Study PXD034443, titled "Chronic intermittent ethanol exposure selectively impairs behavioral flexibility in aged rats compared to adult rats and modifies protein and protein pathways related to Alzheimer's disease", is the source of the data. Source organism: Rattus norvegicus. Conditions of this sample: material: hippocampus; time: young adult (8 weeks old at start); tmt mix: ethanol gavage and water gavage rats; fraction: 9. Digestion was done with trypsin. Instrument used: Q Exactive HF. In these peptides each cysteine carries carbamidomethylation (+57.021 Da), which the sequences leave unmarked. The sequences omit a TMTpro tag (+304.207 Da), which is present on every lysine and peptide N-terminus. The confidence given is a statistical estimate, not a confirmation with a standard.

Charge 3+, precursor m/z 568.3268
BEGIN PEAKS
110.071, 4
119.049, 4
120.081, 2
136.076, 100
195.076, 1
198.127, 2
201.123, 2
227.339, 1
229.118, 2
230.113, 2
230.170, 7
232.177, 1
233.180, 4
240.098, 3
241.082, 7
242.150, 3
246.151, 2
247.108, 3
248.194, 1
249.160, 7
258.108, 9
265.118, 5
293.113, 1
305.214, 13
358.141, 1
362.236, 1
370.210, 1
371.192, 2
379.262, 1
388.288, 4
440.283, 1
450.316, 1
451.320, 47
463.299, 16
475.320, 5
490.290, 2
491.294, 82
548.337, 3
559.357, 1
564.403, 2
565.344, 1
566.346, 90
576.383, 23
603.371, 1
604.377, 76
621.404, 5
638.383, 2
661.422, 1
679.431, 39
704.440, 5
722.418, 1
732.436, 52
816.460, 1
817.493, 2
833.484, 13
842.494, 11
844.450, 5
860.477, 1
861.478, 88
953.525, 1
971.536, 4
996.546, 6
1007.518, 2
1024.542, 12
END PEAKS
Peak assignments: 451.320 y1, 566.346 y2, 679.431 y3, 842.494 y4, 971.536 y5, 491.294 b1, 604.377 b2, 732.436 b3, 861.478 b4, 1024.542 b5, 548.337 y2-H2O, 661.422 y3-H2O, 953.525 y5-H2O, 844.450 b4-NH3, 1007.518 b5-NH3, 463.299 a1, 576.383 a2, 704.440 a3, 833.484 a4, 996.546 a5, 201.123 internal LD-CO, 229.118 internal LD, 230.113 internal QE-CO, 240.098 internal QE-H2O, 242.150 internal IQ, 258.108 internal QE, 265.118 internal EY-CO, 293.113 internal EY, 371.192 internal IQE, 136.076 imm. Y, 305.214 cleaved tag
Potential peptides:
1. WIQEYLDK (0.99)
PTMs: only the fixed ones
Molecular formula: C68[13C]14H125N13[15N]4O21
Calculated mass: 1701.9587 Da
Mass error: -0.1 ppm
Intensity explained: 90%
Bonds covered: 7 of 7
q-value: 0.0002
Order not fixed by the main ion series: none